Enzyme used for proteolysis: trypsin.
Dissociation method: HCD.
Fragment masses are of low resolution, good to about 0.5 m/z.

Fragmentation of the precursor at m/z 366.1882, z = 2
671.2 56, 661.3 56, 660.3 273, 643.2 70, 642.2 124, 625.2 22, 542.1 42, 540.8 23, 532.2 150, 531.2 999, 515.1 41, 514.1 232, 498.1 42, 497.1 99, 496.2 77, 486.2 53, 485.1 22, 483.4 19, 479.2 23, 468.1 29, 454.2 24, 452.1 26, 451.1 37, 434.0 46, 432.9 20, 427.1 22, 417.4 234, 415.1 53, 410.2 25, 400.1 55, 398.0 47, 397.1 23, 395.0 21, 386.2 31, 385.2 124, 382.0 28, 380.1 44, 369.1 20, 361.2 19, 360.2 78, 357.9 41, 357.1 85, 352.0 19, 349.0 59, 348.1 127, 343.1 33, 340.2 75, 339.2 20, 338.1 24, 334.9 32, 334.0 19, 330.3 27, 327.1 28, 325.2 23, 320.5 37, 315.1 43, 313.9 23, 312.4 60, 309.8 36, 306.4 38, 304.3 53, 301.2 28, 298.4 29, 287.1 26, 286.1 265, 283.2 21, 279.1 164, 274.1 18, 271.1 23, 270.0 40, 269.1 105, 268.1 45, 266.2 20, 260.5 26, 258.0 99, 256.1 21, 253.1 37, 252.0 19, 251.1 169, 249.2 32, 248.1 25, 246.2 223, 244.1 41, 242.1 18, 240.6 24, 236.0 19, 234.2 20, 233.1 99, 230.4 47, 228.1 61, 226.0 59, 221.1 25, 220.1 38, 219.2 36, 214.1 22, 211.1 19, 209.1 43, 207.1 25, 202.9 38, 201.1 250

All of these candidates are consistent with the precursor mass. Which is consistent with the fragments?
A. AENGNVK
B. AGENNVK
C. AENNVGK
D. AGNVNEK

A.

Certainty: fairly high
Ion assignments: b2 = 201.1; y2 = 246.2; b3 = 315.1; parent-H2O++ = 357.1; y3 = 360.2; y3 isotope = 361.2; y4 = 417.4; b5 = 486.2; y5 = 531.2; y5 isotope = 532.2; y6 = 660.3; y6 isotope = 661.3